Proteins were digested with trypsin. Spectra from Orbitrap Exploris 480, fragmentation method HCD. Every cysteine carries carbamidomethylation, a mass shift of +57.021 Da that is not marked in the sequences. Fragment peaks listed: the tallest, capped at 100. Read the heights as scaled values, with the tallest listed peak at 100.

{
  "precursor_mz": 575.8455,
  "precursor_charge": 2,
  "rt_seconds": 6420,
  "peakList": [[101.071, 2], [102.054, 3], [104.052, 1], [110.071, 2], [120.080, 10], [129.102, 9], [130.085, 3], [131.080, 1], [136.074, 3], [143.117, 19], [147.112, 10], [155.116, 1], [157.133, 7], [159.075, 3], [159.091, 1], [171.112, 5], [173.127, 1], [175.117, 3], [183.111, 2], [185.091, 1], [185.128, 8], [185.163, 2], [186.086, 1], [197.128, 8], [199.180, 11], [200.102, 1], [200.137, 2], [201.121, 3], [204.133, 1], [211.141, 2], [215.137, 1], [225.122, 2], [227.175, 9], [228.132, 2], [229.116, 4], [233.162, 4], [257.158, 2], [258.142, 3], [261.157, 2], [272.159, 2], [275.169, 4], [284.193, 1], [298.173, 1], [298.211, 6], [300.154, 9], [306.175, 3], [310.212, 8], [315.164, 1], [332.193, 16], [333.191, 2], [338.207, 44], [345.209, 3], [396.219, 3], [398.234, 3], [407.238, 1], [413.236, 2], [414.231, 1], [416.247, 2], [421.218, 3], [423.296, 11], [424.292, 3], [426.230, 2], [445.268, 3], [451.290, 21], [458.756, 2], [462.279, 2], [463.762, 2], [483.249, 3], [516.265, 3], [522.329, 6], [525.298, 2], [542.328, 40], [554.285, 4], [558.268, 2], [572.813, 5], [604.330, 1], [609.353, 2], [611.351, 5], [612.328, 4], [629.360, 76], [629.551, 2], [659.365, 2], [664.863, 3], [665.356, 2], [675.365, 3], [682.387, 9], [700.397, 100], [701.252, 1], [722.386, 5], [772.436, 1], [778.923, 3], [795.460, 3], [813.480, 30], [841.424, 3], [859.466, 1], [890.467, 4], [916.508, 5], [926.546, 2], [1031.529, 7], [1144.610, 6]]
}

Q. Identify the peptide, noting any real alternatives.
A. {"[Gln->pyro-Glu]-QLLLASPLGQK": "very strong"}

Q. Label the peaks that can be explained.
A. y1 147.112; y2 275.169; y3 332.193; y5 542.328; y6 629.360; y7 700.397; y8 813.480; b2 225.122; b3 338.207; b4 451.290; b5 522.329; b6 609.353; y1-H2O 129.102; y1-NH3 130.085; y2-H2O 257.158; y2-NH3 258.142; y3-NH3 315.164; y5-NH3 525.298; y6-H2O 611.351; y6-NH3 612.328; y6-H2O(2+) 306.175; y7-H2O 682.387; y8-H2O(2+) 398.234; a2 197.128; a3 310.212; a4 423.296; internal AS-CO 131.080; internal LA-CO 157.133; internal AS 159.075; internal SP 185.091; internal LA 185.128; internal GQ 186.086; internal LL-CO 199.180; internal LL 227.175; internal LAS 272.159; internal SPL 298.173; internal LLA 298.211; immonium Q 101.071
Apparently also in the isolation window: GIIDAILDGSIDKAPTK/3 at m/z 576.32, with b2 171.112; y4 416.247; y9 916.508; y10 1031.529; y11 1144.610